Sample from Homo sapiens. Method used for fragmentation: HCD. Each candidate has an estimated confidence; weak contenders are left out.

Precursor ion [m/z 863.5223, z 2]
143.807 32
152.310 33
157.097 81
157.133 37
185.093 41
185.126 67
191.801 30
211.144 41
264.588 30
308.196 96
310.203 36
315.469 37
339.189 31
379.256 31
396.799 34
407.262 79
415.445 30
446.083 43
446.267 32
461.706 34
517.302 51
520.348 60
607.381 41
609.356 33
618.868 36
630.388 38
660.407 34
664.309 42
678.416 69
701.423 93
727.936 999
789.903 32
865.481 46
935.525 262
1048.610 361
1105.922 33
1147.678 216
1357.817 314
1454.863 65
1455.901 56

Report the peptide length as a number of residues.
17 residues.

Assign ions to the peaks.
446.27 -> y4; 517.30 -> y5; 630.39 -> y6; 701.42 -> y7; 935.53 -> y9; 1048.61 -> y10; 1147.68 -> y11; 1357.82 -> y13; 1454.86 -> y14; 727.94 -> y14²⁺; 185.13 -> b2; 678.42 -> b7; 660.41 -> b7-H2O; 157.13 -> a2; 157.10 -> internal SP-CO; 185.09 -> internal SP; 211.14 -> internal PL; 308.20 -> internal PPL; 407.26 -> internal PPLV; 520.35 -> internal PPLVI

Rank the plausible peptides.
LASPPLVIAYAIAGTIR (prob. 90%)